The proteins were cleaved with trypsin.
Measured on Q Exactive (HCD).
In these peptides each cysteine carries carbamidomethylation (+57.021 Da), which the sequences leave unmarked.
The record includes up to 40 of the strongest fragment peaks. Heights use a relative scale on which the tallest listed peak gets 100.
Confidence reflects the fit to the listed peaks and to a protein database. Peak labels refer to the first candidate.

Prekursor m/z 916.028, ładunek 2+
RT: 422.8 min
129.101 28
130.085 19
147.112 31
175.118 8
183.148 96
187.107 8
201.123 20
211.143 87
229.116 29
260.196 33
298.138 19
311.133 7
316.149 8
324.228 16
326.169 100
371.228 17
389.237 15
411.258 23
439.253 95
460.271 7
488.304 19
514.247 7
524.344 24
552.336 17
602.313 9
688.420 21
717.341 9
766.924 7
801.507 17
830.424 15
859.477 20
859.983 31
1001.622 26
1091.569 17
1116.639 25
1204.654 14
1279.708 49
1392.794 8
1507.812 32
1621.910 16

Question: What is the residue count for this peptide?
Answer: 16 residues long.

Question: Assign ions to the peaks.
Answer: 147.112 (y1 +K); 260.196 (y2 +L); 389.237 (y3 +E); 488.304 (y4 +V); 688.420 (y6 +TV); 801.507 (y7 +L); 1001.622 (y9 +SI); 1116.639 (y10 +D); 1279.708 (y11 +Y); 1392.794 (y12 +I); 1507.812 (y13 +D); 859.477 (y15^2 +PI); 211.143 (b2 +IP); 324.228 (b3 +I); 439.253 (b4 +D); 552.336 (b5 +I); 830.424 (b7 +YD); 129.101 (y1-H2O); 130.085 (y1-NH3); 371.228 (y3-H2O); 183.148 (a2); 411.258 (a4); 524.344 (a5); 201.123 (int SI); 229.116 (int ID); 298.138 (int DSI-H2O); 316.149 (int DSI); 326.169 (int PID); 602.313 (int PIDIY); 717.341 (int PIDIYD); 859.983 (y15^2 isotope)

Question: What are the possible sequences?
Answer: IPIDIYDSILTVVELK
P(correct): 0.99

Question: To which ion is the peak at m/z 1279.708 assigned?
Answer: Ion: y11. m/z: 1279.708. Corresponds to the last 11 residues (YDSILTVVELK), charge 1+.